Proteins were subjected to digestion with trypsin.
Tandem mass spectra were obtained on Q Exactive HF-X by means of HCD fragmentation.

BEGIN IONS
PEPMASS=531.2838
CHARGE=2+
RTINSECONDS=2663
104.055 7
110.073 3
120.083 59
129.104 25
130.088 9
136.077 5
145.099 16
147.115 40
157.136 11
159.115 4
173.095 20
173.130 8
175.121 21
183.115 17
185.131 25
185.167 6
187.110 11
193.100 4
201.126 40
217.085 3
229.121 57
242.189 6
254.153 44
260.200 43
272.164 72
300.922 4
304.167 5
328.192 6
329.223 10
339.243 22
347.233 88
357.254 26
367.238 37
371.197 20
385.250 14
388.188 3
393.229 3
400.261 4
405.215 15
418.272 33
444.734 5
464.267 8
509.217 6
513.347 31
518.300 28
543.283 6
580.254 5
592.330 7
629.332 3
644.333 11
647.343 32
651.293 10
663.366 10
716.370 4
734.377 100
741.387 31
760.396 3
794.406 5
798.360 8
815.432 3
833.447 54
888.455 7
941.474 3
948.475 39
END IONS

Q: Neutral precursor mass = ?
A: Result 1060.553 Da; calc: (m/z − 1.00728) × 2.

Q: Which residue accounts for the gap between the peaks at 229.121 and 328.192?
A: The difference is 99.071, which corresponds to valine (V), residue mass 99.068.

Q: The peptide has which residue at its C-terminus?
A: The residue is arginine (R).

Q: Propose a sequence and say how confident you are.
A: {"LDVSELTER": 0.99}

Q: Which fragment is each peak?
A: y(1) at 175.121 | a(2) at 201.126 | b(2) at 229.121 | y(2) at 304.167 | b(3) at 328.192 | y(3)-NH3 at 388.188 | y(3) at 405.215 | y(4) at 518.300 | y(5)-H2O at 629.332 | y(5) at 647.343 | y(6)-H2O at 716.370 | y(6) at 734.377 | y(7)-H2O at 815.432 | y(7) at 833.447 | y(8) at 948.475